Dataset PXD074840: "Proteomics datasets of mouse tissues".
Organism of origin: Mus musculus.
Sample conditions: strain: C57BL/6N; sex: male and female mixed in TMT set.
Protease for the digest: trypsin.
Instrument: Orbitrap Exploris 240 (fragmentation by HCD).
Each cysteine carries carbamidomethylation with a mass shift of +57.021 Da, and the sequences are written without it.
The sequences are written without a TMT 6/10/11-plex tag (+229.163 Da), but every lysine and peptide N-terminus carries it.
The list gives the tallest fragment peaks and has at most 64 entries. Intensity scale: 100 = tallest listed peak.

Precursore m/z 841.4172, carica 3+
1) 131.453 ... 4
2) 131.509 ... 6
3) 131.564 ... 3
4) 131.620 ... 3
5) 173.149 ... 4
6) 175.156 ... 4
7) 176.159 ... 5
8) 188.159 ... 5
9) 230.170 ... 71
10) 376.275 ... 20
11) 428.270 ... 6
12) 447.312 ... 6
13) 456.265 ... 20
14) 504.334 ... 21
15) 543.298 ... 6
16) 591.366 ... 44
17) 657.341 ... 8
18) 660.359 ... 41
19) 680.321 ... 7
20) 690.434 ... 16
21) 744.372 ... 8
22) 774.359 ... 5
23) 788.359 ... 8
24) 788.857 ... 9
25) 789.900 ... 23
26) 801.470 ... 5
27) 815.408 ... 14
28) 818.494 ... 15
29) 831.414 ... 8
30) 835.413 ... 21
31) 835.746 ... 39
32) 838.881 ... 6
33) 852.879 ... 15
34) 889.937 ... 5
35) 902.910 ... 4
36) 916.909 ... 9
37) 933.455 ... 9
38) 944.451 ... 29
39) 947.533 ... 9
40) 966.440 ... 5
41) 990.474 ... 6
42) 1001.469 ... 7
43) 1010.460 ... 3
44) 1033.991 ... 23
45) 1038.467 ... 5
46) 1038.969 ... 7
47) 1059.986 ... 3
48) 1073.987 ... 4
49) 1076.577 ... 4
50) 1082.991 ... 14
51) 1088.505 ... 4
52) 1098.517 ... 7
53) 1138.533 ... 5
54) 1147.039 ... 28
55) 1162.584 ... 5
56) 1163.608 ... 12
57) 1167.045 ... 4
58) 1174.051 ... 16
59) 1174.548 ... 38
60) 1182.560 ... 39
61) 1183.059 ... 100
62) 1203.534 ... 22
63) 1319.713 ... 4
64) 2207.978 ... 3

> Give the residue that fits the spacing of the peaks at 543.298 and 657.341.
The residue matching the gap of 114.043 is asparagine (N), residue mass 114.043.

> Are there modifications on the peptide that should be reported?
None to report.

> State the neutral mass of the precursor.
By the relation M = (m/z − 1.00728) × 3, M is 2521.230 Da.

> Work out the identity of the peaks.
376.275 → y(1)
447.312 → y(2)
504.334 → y(3)
591.366 → y(4)
690.434 → y(5)
818.494 → y(6)
947.533 → y(7)
1076.577 → y(8)
1163.608 → y(9)
1319.713 → y(10)
660.359 → y(10)++
789.900 → y(13)++
889.937 → y(15)++
933.455 → y(16)++
990.474 → y(17)++
1033.991 → y(18)++
1098.517 → y(19)++
456.265 → b(2)
543.298 → b(3)
657.341 → b(4)
744.372 → b(5)
815.408 → b(6)
944.451 → b(7)
1001.469 → b(8)
1088.505 → b(9)
1203.534 → b(10)
680.321 → b(11)++
788.359 → b(13)++
852.879 → b(14)++
916.909 → b(15)++
966.440 → b(16)++
1038.467 → b(18)++
1073.987 → b(19)++
801.470 → y(6)-NH3
428.270 → a(2)
835.413 → prec-H2O+++
835.746 → prec-NH3+++
230.170 → intact tag
788.857 → b(13)++ iso1
1038.969 → b(18)++ iso1

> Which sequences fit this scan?
PESNSAEGSDRSEEQVSGAK
ID confidence: very strong